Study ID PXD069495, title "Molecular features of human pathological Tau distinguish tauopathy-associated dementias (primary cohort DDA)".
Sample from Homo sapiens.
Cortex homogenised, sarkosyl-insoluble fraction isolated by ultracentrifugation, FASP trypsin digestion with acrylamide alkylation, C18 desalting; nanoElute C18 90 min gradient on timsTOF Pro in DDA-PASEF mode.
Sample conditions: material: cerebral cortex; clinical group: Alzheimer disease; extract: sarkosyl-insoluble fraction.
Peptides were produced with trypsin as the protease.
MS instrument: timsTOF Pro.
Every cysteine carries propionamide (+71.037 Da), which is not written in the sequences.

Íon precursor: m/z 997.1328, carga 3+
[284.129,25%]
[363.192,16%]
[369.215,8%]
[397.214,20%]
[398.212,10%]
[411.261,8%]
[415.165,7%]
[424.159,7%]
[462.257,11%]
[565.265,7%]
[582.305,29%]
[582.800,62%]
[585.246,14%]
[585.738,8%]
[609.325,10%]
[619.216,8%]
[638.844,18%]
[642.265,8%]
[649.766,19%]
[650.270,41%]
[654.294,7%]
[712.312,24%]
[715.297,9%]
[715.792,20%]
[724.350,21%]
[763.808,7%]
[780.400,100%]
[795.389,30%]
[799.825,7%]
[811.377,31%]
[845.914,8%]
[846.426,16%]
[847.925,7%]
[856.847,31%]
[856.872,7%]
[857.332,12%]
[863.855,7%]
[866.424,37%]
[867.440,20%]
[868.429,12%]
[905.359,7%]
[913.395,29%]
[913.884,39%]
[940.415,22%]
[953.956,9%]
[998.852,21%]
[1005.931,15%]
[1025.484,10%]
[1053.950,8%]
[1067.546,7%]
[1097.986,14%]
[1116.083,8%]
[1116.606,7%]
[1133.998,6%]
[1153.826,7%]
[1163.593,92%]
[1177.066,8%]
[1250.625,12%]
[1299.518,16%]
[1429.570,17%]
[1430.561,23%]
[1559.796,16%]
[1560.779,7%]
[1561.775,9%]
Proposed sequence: SHCIAEVEN(+0.98)DEMPADLPSLAADFVESK (probable, 90%)
Chemical formula: C127H197N31O48S2
Precursor mass error: +13.3 ppm
Matched intensity: 62%
Bond coverage: 16 of 26
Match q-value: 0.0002
Protein match: Albumin (ALB, P02768)
Protein's organism: Homo sapiens
Neutral mass: 2988.377 Da
Labelled peaks:
- 780.400: y15++
- 1163.593: y11
- 650.270: b11++
- 913.884: b16++
- 866.424: y8
- 811.377: b7
- 795.389: y7
- 582.305: y11++
- 712.312: b6
- 1430.561: b12
- 940.415: b8
- 724.350: y6
- 715.792: b12++
- 638.844: y12++
- 363.192: y3
- 1559.796: y15
- 1299.518: b11
- 1005.931: b18++
- 1097.986: b20++
- 857.332: b15++
- 462.257: y4
- 609.325: y5
- 1025.484: y19++
- 585.738: b10++
- 369.215: internal PSLA
- 845.914: y16++
- 1053.950: b19-NH3++
- 411.261: internal LPSL
- 799.825: b14++
- 415.165: internal MPAD
- 905.359: b16-NH3++
- 565.265: b5-H2O